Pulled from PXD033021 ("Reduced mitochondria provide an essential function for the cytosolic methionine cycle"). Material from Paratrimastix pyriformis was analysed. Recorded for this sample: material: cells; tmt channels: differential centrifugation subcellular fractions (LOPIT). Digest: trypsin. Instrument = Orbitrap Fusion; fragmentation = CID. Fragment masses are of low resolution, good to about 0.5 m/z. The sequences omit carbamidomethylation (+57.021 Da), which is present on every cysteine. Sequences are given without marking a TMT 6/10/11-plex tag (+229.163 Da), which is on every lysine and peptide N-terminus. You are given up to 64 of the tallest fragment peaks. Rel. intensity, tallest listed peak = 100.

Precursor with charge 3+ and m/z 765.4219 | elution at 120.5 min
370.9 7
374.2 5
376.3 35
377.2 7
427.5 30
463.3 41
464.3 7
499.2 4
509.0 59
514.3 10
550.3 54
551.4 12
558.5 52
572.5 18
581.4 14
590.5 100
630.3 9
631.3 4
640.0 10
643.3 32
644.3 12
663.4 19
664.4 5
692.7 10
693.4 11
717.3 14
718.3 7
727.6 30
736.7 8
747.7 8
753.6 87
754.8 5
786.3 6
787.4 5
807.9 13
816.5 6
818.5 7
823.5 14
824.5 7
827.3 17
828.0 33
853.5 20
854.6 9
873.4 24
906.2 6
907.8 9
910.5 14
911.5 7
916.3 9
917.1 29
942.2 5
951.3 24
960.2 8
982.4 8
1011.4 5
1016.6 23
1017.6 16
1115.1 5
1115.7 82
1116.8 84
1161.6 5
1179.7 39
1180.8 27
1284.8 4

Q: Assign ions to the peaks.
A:
mz,ion
376.3,y1
377.2,y1 13C
427.5,b6++
463.3,y2
464.3,y2 13C
509.0,b7++
550.3,y3
551.4,y3 13C
558.5,b8++
572.5,b3
581.4,y9-H2O++
590.5,y9++
640.0,y10++
643.3,b4
644.3,b4 13C
663.4,y4
664.4,y4 13C
727.6,b12-H2O++
816.5,b13++
823.5,y5
824.5,y5 13C
853.5,b6
854.6,b6 13C
873.4,b14++
910.5,y6
911.5,y6 13C
960.2,b16++
1011.4,y7
1016.6,b7
1017.6,b7 13C
1115.7,b8
1161.6,y9-H2O
1179.7,y9
1180.8,y9 13C

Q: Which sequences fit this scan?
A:
  DNIAPLYVPATSCLSSK: 99%

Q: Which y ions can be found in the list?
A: y1, y2, y3, y4, y5, y6, y7, y9 and y10.

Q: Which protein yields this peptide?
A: T-complex protein 1 subunit epsilon (PAPYR_797, A0ABQ8UUH6), residues 160 to 176.